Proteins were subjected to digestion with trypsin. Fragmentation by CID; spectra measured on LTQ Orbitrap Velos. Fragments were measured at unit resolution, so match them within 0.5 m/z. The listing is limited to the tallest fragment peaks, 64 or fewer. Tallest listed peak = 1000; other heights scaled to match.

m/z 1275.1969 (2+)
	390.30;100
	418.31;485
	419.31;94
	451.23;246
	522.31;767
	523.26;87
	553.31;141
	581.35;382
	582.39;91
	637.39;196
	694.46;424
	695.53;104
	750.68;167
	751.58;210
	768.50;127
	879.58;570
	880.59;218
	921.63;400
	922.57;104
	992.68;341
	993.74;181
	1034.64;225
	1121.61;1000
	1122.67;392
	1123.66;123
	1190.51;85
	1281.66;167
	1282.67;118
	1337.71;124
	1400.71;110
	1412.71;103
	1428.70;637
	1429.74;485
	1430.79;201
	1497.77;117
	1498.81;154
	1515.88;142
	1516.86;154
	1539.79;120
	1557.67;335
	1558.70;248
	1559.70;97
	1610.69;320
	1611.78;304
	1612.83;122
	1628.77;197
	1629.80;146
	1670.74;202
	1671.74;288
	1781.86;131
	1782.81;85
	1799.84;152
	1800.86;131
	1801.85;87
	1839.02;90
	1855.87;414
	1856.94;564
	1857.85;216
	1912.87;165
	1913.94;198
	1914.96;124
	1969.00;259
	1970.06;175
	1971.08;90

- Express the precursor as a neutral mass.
  2548.379 Da = 2 × (m/z − 1.00728).

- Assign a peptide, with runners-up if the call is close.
  (+304.21)-IYLGQLEC(+57.02)FSLGNLDAK(+304.21)
Probability: 0.99
Could also be: none

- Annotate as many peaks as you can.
  y8 or b7	1121.61
y2	522.31
y10	1428.70
b5	879.58
y14 isotope	1856.94
b1	418.31
y10 isotope	1429.74
b3	694.46
y14	1855.87
y6	921.63
b2	581.35
b6	992.68
y11	1557.67
b11-H2O	1610.69
b11-H2O isotope	1611.78
y15	1969.00
y11 isotope	1558.70
y1	451.23
y7	1034.64
b5 isotope	880.59
b4	751.58
y12	1670.74
b14 isotope	1913.94
b11	1628.77
y3	637.39
b6 isotope	993.74
y15 isotope	1970.06
y4	750.68
b8	1281.66
b14	1912.87
b10-NH3	1498.81
b10 isotope	1516.86
b13	1799.84
b11 isotope	1629.80
b10	1515.88
a2	553.31
b13 isotope	1800.86
b13-H2O or y13-NH3	1781.86
y11-H2O	1539.79
b8 isotope	1282.67
b10-H2O	1497.77
a9	1400.71
b3 isotope	695.53
y6 isotope	922.57
a1	390.30
b1 isotope	419.31
b2 isotope	582.39
y2 isotope	523.26

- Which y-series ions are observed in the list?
  y1, y2, y3, y4, y6, y7, y10, y11, y12, y14 and y15.

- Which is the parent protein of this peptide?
  GDP-mannose 4,6 dehydratase (Gmds, F7FFK9, Rattus norvegicus), residues 230 to 246.